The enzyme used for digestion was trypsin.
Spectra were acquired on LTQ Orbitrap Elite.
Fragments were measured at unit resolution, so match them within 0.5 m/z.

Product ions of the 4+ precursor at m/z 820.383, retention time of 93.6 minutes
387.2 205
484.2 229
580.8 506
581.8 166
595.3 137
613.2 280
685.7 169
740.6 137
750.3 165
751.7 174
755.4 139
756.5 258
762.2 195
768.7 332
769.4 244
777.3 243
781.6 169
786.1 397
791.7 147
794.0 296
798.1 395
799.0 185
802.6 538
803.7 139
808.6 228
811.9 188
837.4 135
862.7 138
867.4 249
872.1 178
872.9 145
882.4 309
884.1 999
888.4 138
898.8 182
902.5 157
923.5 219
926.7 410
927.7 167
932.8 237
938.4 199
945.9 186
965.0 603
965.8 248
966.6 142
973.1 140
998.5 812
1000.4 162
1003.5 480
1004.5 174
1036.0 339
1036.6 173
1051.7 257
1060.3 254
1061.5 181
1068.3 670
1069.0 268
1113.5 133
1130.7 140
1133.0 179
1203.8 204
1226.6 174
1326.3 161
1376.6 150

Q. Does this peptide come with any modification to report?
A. Yes. Reportable: carbamidomethylation on C17 and carbamidomethylation on C20.

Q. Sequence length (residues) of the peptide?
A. 28 residues.

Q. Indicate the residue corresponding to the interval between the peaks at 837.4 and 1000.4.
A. A residue mass of 163.1, that of tyrosine (Y), matches the observed gap of 163.0.

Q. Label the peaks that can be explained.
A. b4 (387.2) | y4 (484.2) | y9 2+ (580.8) | y5-H2O (595.3) | y5 (613.2) | y6 (750.3) | y12 2+ (768.7) | y20 3+ (802.6) | y7 (837.4) | b16 2+ (872.1) | y22 3+ (884.1) | y23 3+ (926.7) | y15 2+ (945.9) | y24 3+ (965.0) | b10-H2O (998.5) | y8 (1000.4) | y16 2+ (1003.5) | y26 3+ (1036.0) | b19 2+ (1060.3) | y17 2+ (1068.3) | y11 (1376.6)

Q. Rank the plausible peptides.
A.
1. SSLVDKPFAAKEDQLLC[Carbamidomethyl]TDC[Carbamidomethyl]YSHEYSSK (high, 99%)